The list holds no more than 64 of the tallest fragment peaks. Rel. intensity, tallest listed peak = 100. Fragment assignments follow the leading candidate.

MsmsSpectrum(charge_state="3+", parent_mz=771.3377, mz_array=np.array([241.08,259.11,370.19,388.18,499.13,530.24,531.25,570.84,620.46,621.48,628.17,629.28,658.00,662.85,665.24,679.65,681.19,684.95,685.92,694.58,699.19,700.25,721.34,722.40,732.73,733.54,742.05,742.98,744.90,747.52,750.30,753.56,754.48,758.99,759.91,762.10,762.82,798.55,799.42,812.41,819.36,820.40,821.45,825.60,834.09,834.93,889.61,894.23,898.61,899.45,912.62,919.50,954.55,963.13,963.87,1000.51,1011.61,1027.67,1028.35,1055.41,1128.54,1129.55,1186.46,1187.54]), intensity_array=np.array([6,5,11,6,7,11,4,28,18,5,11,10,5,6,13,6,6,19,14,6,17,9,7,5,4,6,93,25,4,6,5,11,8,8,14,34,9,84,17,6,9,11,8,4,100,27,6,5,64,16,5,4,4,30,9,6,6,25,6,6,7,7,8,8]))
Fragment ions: {"570.84": "y(10)^2+", "620.46": "y(11)^2+", "684.95": "y(12)^2+", "742.05": "y(13)^2+", "798.55": "y(14)^2+", "834.09": "y(15)^2+", "898.61": "y(16)^2+", "963.13": "y(17)^2+", "1027.67": "y(18)^2+", "259.11": "b(2)", "388.18": "b(3)", "241.08": "b(2)-18", "370.19": "b(3)-18", "499.13": "b(4)-18", "628.17": "b(5)-18", "699.19": "b(6)-18", "1055.41": "b(9)-18", "700.25": "b(6)-18 iso1"}
Peptide: EEEEEALNEVGYDDIGGC[+57.0215]RK
How sure: 90%
Other candidates: none in contention
PTMs: carbamidomethylation on C18; Mass error: +0.1 ppm; Matched intensity: 57%; Bond coverage: 9 of 19; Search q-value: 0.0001; Stretches of unproven order: G11-K20

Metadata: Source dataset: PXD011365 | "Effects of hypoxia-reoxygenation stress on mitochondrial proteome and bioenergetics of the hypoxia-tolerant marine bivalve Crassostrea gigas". Species: Magallana gigas. Sample details: material: gill mitochondria; extract: phosphoprotein-enriched mitochondrial proteins. The peptides come from proteins digested with trypsin. Fragment m/z values are accurate only to about 0.5.